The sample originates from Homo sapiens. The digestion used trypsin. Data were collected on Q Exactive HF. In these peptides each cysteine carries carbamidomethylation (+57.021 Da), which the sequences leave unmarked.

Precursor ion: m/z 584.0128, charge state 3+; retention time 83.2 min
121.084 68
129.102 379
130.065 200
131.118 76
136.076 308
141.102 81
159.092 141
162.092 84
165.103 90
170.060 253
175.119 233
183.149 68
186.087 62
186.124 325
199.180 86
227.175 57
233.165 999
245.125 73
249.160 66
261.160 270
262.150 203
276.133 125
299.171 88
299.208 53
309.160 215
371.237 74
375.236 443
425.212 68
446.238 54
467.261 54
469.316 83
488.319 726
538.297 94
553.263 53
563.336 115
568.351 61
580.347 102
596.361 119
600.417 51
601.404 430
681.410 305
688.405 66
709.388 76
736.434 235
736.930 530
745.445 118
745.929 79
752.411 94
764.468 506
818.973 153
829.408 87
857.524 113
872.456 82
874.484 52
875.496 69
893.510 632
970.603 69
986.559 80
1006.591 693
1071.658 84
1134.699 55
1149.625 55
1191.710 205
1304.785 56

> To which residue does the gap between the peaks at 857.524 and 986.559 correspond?
Taking the difference yields 129.035, in agreement with glutamate (E), residue mass 129.043.

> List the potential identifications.
LFQGLGKLEYLLLSR
Confidence: firm

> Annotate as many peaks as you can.
175.12  y1
262.15  y2
375.24  y3
488.32  y4
601.40  y5
764.47  y6
893.51  y7
1006.59  y8
1134.70  y9
1191.71  y10
596.36  y10²⁺
1304.79  y11
681.41  y12²⁺
745.45  y13²⁺
818.97  y14²⁺
261.16  b2
446.24  b4
857.52  b8
986.56  b9
1149.63  b10
688.41  b12²⁺
245.13  y2-NH3
875.50  y7-H2O
736.93  y13-NH3²⁺
736.43  b13-NH3²⁺
233.17  a2
186.09  int(QG)
186.12  int(GK)
199.18  int(LL-CO)
227.18  int(LL)
276.13  int(FQ)
299.17  int(QGL)
299.21  int(LGK)
136.08  imm(Y)

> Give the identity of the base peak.
That peak, m/z 233.165, is a2: the first 2 residues (LF), charge 1+, minus CO.

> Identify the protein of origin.
Insulin-like growth factor-binding protein complex acid labile subunit (IGFALS, P35858), residues 453 to 467.